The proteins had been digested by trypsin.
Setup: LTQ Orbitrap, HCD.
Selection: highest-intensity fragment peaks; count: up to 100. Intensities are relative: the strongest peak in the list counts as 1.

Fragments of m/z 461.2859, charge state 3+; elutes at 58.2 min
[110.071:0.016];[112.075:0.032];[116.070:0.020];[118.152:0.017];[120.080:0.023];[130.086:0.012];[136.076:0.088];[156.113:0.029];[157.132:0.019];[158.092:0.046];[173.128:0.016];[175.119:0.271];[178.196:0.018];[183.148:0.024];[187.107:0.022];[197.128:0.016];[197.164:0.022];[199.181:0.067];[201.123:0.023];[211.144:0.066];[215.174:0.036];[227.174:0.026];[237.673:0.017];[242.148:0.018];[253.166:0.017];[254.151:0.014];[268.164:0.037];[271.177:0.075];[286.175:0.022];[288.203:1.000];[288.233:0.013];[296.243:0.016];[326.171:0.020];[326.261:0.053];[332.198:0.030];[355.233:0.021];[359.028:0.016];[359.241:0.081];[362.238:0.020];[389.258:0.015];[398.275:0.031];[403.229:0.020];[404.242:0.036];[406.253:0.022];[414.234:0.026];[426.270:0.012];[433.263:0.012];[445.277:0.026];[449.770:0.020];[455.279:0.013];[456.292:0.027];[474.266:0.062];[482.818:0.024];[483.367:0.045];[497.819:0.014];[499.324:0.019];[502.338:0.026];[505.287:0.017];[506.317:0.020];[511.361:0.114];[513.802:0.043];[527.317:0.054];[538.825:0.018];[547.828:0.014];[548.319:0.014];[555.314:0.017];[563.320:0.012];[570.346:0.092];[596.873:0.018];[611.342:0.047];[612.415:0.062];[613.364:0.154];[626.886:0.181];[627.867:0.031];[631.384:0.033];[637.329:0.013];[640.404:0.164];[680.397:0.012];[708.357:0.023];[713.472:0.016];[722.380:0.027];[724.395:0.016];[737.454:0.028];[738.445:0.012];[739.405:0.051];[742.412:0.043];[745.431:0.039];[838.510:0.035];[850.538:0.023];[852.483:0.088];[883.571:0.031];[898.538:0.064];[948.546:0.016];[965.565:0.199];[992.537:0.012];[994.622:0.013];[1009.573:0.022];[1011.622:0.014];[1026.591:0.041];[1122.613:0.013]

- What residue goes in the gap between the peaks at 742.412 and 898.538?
  Here the gap is 156.126, a match for lysine (K) with dimethylation with its residue mass of 156.126.

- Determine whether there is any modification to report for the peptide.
  Yes. Modification list: dimethylation on the N-terminus and dimethylation on K5.

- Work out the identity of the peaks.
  {"130.086": "b1", "158.092": "y1-NH3", "175.119": "y1", "183.148": "int PI-CO", "199.181": "int II-CO", "211.144": "int PI", "215.174": "a2", "227.174": "int II", "242.148": "int IQ", "268.164": "int K[Dimethyl]E-H2O", "271.177": "y2-NH3", "286.175": "int K[Dimethyl]E", "288.203": "y2", "326.171": "int PID", "355.233": "int IIQ", "398.275": "int IQK[Dimethyl]", "403.229": "y3", "414.234": "int QK[Dimethyl]E", "449.770": "y7^2", "455.279": "parent-H2O^3", "505.287": "y8-NH3^2", "511.361": "int IIQK[Dimethyl]", "513.802": "y8^2", "527.317": "int IQK[Dimethyl]E", "538.825": "b9-H2O^2", "547.828": "b9^2", "570.346": "y9^2", "613.364": "y5", "626.886": "y10^2", "724.395": "y6-H2O", "742.412": "y6", "898.538": "y7", "1009.573": "y8-NH3", "1026.591": "y8"}

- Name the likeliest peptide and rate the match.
  [Dimethyl]-TIIQK[Dimethyl]EPIDLR - 90%